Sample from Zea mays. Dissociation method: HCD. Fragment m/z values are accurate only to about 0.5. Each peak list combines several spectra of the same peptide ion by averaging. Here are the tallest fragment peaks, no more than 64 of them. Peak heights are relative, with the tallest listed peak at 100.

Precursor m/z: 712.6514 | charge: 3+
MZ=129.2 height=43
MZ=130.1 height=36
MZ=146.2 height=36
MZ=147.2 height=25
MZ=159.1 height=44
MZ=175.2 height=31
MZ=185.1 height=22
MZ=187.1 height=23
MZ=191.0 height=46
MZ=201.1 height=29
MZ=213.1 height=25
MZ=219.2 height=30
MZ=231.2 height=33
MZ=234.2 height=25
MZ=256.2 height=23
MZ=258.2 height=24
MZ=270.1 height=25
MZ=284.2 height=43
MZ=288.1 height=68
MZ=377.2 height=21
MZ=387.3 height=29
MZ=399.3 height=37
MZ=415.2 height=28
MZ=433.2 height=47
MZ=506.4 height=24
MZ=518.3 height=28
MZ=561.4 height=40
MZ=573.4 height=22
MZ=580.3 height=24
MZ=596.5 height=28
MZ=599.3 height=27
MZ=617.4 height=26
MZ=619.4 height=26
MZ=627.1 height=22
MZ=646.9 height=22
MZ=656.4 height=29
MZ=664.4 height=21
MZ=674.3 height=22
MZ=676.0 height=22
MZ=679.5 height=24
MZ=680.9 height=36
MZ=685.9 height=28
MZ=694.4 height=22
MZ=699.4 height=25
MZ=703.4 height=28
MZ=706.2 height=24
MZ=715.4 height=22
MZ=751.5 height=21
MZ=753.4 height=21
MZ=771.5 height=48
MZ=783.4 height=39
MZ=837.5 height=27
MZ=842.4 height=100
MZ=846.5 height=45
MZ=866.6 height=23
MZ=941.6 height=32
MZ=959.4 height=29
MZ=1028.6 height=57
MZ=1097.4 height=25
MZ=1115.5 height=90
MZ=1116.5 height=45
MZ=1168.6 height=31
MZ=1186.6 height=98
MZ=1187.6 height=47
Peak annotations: 129.2 [y1-H2O] | 191.0 [a2] | 201.1 [b2-H2O] | 219.2 [b2] | 284.2 [y2] | 288.1 [b3-H2O] | 387.3 [b4-H2O] | 399.3 [y3] | 506.4 [b5] | 617.4 [b6-H2O] | 656.4 [y5] | 674.3 [b14-H2O^2] | 694.4 [a7] | 751.5 [y14^2] | 753.4 [y6-H2O] | 771.5 [y6] | 837.5 [b8] | 842.4 [y7] | 866.6 [y16^2] | 941.6 [y8] | 959.4 [y18^2] | 1028.6 [y9] | 1115.5 [y10] | 1116.5 [y10 iso1] | 1186.6 [y11] | 1187.6 [y11 iso1]
Best candidate: MSSVTESDIASSVADQEDHK
Confidence: high, 99%
Theoretical neutral mass: 2134.9325 Da; Residues whose order the peaks leave open: M1-S2, S3-V4, S7-D8, Q16-E17, H19-K20